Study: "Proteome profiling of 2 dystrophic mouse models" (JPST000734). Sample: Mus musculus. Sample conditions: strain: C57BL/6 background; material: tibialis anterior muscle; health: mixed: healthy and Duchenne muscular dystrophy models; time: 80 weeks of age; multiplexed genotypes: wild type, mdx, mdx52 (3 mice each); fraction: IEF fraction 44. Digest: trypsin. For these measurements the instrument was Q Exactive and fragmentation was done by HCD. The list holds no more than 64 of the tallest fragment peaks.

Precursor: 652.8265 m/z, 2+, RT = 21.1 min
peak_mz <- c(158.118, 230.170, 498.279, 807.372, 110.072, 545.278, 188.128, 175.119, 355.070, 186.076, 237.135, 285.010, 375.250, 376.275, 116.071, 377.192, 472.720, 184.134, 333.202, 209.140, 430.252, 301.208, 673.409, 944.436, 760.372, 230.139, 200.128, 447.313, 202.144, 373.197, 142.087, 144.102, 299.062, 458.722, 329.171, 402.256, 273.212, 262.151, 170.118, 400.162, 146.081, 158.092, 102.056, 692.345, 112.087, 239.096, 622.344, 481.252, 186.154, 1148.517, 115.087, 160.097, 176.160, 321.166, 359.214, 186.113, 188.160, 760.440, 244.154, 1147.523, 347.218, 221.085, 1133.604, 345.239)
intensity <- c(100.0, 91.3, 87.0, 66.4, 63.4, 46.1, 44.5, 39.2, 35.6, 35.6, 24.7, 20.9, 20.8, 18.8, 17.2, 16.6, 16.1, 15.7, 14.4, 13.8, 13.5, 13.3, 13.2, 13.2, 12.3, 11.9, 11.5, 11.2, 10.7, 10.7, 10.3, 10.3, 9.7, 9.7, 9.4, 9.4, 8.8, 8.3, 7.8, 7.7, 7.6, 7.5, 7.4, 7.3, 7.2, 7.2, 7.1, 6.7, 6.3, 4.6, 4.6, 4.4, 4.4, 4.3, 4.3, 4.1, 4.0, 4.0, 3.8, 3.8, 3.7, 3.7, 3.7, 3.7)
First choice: (+229.16)-AEDFDHVSR
Confidence: 99%
Not ruled out: none in contention
Modified residues: a TMT 6/10/11-plex tag on the N-terminus
Theoretical neutral mass: 1303.6360 Da
Precursor mass error: +1.9 ppm
Cleavages seen: 8 of 8
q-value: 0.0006
Source protein: OTU domain-containing protein 4 (Otud4, B2RRE7)
Location: 426-434
Measured neutral mass: 1303.638 Da
Order taken from the database: none
Fragment matches:
* 102.056 = immonium E
* 110.072 = immonium H
* 112.087 = immonium R-NH3
* 158.092 = y1-NH3
* 175.119 = y1
* 230.170 = intact tag
* 262.151 = y2
* 273.212 = a1
* 301.208 = b1
* 400.162 = int. FDH
* 402.256 = a2
* 430.252 = b2
* 472.720 = b6++
* 481.252 = y4-NH3
* 498.279 = y4
* 545.278 = b3
* 692.345 = b4
* 760.372 = y6
* 807.372 = b5
* 944.436 = b6